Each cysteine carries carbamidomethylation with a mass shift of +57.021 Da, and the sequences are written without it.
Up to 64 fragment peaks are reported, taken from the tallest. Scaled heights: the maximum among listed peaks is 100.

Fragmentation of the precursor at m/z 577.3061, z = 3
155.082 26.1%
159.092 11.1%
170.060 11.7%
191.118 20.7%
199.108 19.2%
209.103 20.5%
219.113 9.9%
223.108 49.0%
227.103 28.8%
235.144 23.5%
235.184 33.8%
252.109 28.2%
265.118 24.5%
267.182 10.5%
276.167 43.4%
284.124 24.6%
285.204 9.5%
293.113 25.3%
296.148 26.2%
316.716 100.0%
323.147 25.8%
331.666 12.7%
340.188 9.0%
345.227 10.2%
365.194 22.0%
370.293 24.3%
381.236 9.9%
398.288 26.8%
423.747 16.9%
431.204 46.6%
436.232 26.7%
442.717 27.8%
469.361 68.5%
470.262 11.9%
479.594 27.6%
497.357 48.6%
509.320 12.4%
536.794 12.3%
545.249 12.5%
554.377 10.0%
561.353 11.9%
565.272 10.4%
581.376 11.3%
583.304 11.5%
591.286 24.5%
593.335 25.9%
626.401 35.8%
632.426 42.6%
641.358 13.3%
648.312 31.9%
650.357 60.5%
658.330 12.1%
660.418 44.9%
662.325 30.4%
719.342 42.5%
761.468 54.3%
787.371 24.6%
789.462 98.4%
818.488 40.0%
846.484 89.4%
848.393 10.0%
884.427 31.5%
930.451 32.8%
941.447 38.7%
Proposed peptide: RKIVYEGPELNHAFG
Reliability: confident
PTMs: none | Monoisotopic mass: 1728.8948 Da | Error: +1.0 ppm | Cleavages seen: 11 of 14 | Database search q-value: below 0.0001 | Species: Mus musculus | Neutral mass: 1728.896 Da
Fragment ions:
m/z 223.108: y2
m/z 284.124: int EGP
m/z 285.204: b2
m/z 323.147: int NHA
m/z 340.188: int PEL
m/z 365.194: int LNH
m/z 370.293: a3
m/z 398.288: b3
m/z 423.747: b7 2+
m/z 431.204: y4
m/z 436.232: int LNHA
m/z 442.717: y8 2+
m/z 469.361: a4
m/z 497.357: b4
m/z 536.794: b9 2+
m/z 545.249: y5
m/z 591.286: int PELNH
m/z 593.335: b10 2+
m/z 632.426: a5
m/z 641.358: b11-H2O 2+
m/z 650.357: b11 2+
m/z 658.330: y6
m/z 660.418: b5
m/z 662.325: int PELNHA
m/z 761.468: a6
m/z 787.371: y7
m/z 789.462: b6
m/z 818.488: a7
m/z 846.484: b7
m/z 884.427: y8
m/z 941.447: y9

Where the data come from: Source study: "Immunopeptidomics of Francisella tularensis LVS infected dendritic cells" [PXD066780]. The peptides went into the measurement without being digested by a protease. Instrument used: Q Exactive.